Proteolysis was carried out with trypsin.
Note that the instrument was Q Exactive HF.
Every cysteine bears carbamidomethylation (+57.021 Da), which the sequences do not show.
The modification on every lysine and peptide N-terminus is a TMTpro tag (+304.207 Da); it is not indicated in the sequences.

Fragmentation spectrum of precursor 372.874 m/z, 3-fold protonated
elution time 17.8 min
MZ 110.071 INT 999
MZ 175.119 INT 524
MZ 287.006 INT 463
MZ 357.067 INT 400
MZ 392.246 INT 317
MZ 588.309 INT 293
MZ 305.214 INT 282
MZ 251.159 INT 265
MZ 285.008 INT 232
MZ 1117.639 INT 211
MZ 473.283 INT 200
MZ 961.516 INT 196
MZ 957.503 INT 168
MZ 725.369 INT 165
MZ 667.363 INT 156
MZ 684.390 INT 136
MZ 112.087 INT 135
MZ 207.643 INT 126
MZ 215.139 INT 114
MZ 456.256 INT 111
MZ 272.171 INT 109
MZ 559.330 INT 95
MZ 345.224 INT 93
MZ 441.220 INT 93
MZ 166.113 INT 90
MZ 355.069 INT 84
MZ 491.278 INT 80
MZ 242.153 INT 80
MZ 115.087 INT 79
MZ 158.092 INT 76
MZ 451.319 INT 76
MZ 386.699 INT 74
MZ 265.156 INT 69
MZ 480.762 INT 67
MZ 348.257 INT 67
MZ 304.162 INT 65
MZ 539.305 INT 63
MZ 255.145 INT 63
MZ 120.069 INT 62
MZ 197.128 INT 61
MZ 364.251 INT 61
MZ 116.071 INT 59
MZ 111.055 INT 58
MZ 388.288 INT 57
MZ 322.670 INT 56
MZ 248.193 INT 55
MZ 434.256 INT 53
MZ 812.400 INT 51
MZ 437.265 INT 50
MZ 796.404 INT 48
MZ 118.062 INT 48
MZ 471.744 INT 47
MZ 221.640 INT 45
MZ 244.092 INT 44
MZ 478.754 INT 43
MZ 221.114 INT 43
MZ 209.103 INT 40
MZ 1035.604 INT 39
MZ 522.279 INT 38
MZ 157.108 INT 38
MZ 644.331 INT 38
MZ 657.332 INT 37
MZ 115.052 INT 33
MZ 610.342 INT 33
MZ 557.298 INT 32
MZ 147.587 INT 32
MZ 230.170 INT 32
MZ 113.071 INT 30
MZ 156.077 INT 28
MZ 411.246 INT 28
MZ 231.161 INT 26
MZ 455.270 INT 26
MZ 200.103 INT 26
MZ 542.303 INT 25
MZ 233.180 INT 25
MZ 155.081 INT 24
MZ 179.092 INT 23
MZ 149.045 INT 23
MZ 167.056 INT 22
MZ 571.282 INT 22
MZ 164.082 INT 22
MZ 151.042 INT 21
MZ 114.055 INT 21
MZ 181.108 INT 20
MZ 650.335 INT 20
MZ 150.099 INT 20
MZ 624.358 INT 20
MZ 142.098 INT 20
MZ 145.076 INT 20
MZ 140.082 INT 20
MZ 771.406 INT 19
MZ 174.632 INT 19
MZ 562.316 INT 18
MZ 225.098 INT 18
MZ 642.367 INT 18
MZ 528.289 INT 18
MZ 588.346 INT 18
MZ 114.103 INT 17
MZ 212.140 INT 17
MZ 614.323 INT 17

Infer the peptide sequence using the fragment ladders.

The uncharged mass of the precursor at m/z 372.874 (3+) is 1115.600 Da.

y ladder as read from the C-terminus, with water plus a proton (19.018) as the base:
y1 175.119: +156.101 = R
y3 345.224: +170.105 = a gap consistent with A + V, or G + L/I
y4 473.283: +128.059 = Q
y5 588.309: +115.026 = D
y6 725.369: +137.060 = H
How far from the last y ion to MH+? 391.24 = S with the terminal +304.21

The b-ion series, read from the N-terminus, with a start of 1.007 (one proton):
b1 392.246: +391.239 = S with the terminal +304.21
b3 644.331: +252.085 = a gap consistent with D + H

Reading, N- to C-terminus: SHDQ[170.105 Da]R (unresolved stretches are given as masses).

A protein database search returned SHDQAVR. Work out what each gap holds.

170.105: AV, 170.106 by calculation
The peptide's calculated mass is 1115.601 Da.

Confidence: 98%
Explained peaks:
110.07: imm H
112.09: imm R-17
157.11: y1-18
158.09: y1-17
175.12: y1
265.16: b2^2
305.21: intact tag
322.67: b3^2
345.22: y3
364.25: a1
386.70: b4^2
392.25: b1
455.27: y4-18
456.26: y4-17
473.28: y4
571.28: y5-17
588.31: y5
644.33: b3
725.37: y6